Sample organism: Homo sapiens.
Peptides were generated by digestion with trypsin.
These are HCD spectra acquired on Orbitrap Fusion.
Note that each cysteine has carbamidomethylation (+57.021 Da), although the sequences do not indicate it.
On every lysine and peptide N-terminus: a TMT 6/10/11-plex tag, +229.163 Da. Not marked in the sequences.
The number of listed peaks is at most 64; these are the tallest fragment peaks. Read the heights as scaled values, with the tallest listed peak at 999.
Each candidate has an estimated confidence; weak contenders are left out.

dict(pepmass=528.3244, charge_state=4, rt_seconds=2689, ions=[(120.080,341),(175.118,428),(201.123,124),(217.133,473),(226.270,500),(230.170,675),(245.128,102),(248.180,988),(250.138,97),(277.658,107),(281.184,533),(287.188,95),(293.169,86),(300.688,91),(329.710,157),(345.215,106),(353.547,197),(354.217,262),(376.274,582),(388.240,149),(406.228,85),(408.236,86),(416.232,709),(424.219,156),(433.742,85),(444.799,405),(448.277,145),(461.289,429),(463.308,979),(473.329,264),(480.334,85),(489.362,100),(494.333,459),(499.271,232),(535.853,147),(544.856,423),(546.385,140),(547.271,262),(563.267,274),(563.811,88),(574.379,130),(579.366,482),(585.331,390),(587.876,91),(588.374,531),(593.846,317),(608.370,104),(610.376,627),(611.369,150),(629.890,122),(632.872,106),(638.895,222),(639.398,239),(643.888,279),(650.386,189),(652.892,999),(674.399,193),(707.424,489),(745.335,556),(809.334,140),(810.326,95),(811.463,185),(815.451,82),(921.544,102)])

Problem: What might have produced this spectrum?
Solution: SKITVTSEVPFSK (confident, 99%)

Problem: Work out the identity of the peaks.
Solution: b8++ (652.89); y2 (463.31); whole tag (230.17); y3 (610.38); y1 (376.27); b7++ (588.37); y4 (707.42); b7-H2O++ (579.37); b5++ (494.33); b6++ (544.86); b4++ (444.80); immonium F (120.08); b8-H2O++ (643.89); y4++ (354.22); b6-H2O++ (535.85); y4-H2O++ (345.22)

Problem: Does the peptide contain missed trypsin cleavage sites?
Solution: Uncut after K2; total 1.

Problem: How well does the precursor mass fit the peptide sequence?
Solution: From the calculated m/z, 528.3236, an error of +1.5 ppm follows.

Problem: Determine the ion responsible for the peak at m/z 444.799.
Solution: That peak, m/z 444.799, is b4++: the first 4 residues (SKIT), charge 2+.

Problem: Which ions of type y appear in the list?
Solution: y1, y2, y3 and y4.